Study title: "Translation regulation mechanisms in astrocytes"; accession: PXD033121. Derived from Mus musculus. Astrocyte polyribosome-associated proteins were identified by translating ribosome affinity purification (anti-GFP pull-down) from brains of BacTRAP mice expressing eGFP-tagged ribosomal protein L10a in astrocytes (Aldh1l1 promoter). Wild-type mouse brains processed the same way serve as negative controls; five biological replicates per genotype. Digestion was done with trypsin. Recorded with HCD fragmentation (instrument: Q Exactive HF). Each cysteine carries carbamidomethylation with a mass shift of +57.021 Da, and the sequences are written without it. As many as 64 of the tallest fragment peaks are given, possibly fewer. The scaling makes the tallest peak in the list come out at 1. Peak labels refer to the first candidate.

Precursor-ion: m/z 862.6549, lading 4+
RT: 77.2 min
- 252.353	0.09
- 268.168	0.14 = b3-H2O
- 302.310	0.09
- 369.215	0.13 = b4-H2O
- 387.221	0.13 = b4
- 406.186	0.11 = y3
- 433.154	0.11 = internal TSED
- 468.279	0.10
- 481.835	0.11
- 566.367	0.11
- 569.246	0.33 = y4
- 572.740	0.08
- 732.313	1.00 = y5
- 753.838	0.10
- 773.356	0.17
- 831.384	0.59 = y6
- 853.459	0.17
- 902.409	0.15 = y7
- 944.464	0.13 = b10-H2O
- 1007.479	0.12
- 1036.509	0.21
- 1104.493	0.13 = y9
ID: ATLTADKSSSTAYMELRSLTSEDSAVYYCAR
Est. probability: 0.60
Alternatives: none of these (0.40)
Observed mass: 3446.590 Da